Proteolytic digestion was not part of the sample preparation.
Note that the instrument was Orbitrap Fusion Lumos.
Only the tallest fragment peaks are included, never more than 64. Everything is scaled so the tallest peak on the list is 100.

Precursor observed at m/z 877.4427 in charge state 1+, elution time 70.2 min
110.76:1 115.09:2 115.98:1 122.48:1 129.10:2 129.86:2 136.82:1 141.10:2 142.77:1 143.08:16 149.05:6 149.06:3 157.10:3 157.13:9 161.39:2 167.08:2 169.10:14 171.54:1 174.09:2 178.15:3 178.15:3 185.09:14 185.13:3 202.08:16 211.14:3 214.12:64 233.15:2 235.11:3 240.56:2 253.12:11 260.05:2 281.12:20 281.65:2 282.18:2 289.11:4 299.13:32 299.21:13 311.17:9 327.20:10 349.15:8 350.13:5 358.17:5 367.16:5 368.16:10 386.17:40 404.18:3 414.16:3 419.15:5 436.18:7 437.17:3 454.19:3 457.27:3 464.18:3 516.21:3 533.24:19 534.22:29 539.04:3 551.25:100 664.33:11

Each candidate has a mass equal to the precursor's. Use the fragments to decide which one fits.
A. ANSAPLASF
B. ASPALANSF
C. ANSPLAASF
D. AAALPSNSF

D, peptide AAALPSNSF.

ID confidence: 99%
Ions assigned: y2 +SF at 253.12; y3 +N at 367.16; y4 +S at 454.19; y5 +P at 551.25; y6 +L at 664.33; b2 +AA at 143.08; b3 +A at 214.12; b4 +L at 327.20; y2-18 at 235.11; y3-18 at 349.15; y4-18 at 436.18; y4-17 at 437.17; y5-18 at 533.24; y5-17 at 534.22; a2 at 115.09; a4 at 299.21; internal PS-28 at 157.10; internal AL-28 at 157.13; internal PS-18 at 167.08; internal SN-28 at 174.09; internal PS at 185.09; internal AL at 185.13; internal SN at 202.08; internal LP at 211.14; internal PSN-18 at 281.12; internal ALP at 282.18; internal SNS at 289.11; internal PSN at 299.13; internal PSNS at 386.17